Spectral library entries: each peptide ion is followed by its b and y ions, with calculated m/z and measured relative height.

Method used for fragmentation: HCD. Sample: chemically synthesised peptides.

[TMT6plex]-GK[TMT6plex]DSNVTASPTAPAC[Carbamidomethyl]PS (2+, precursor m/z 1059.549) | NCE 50
106.050 (10) "y_1" / 203.103 (999) "y_2"
287.192 (80) "b_1" / 363.133 (180) "y_3"
616.356 (140) "b_8++" / 644.450 (130) "b_2"
659.872 (60) "b_9++" / 759.477 (470) "b_3"
846.509 (70) "b_4" / 960.551 (480) "b_5"
1059.620 (100) "b_6" / 1160.668 (70) "b_7"
1231.705 (20) "b_8" / 1318.737 (20) "b_9"

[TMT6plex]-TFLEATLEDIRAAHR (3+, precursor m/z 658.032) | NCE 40
175.119 (799) "y_1" / 305.680 (40) "y_5++"
312.178 (50) "y_2" / 331.218 (190) "b_1"
362.222 (999) "y_6++" / 383.215 (60) "y_3"
419.736 (100) "y_7++" / 454.252 (220) "y_4"
478.286 (280) "b_2" / 540.799 (20) "y_9++"
591.370 (300) "b_3" / 626.841 (90) "y_11++"
691.363 (50) "y_12++" / 720.413 (470) "b_4"
723.437 (90) "y_6" / 747.905 (40) "y_13++"
759.922 (50) "b_11++" / 791.450 (270) "b_5"
795.440 (40) "b_12++" / 821.439 (160) "y_14++"
830.959 (20) "b_13++" / 892.498 (210) "b_6"
899.488 (80) "b_14++" / 967.507 (20) "y_8"
1005.582 (40) "b_7" / 1134.624 (50) "b_8"
1249.651 (190) "b_9" / 1252.676 (20) "y_11"
1660.911 (20) "b_13"

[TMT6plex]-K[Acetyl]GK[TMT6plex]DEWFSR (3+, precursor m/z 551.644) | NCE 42
175.119 (779) "y_1" / 262.151 (160) "y_2"
400.276 (320) "b_1" / 407.781 (80) "b_3++"
409.219 (110) "y_3" / 457.297 (80) "b_2"
465.295 (839) "b_4++" / 529.816 (999) "b_5++"
595.299 (360) "y_4" / 622.856 (310) "b_6++"
627.327 (220) "y_8++" / 696.390 (100) "b_7++"
724.341 (539) "y_5" / 839.368 (120) "y_6"

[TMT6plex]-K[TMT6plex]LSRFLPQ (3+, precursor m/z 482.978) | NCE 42
147.076 (425) "y_1" / 244.129 (999) "y_2"
294.218 (117) "b_1++" / 350.760 (138) "b_2++"
357.213 (32) "y_3" / 394.276 (213) "b_3++"
472.326 (202) "b_4++" / 545.860 (85) "b_5++"
587.428 (32) "b_1" / 602.403 (32) "b_6++"
747.415 (21) "y_6" / 787.544 (21) "b_3"
860.499 (53) "y_7"